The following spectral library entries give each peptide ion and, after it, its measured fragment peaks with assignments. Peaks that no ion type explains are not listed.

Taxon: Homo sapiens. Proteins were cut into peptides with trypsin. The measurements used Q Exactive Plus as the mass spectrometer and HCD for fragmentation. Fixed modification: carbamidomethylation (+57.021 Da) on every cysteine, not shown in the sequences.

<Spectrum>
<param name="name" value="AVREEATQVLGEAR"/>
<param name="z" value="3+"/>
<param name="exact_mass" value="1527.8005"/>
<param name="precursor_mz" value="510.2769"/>
<mass>84.045 86.097 101.072 102.056 143.118 155.082 171.113 173.092 175.119 212.103 228.135 229.130 230.114 246.157 273.156 370.191 379.198 432.221 434.220 545.305 585.300 644.374 656.337 739.374 757.387 885.443 956.518 984.511</mass>
<ab>331 999 338 175 424 58 480 73 269 53 89 51 61 285 53 117 357 579 103 536 96 207 159 124 84 316 56 71</ab>
<label>"immonium E-H2O" "immonium L/I" "immonium Q" "immonium E" "a2" "internal-AT-H2O" "b2" "internal-AT" "y1" "internal-TQ-H2O" "internal-QV" "y2-NH3" "internal-TQ" "y2" "y5 2+" "b7-H2O 2+" "b7 2+" "y4" "b8-H2O 2+" "y5" "b5" "y6" "b6" "b7-H2O" "b7" "b8" "a9" "b9"</label>
</Spectrum>
Chance of being right: 90%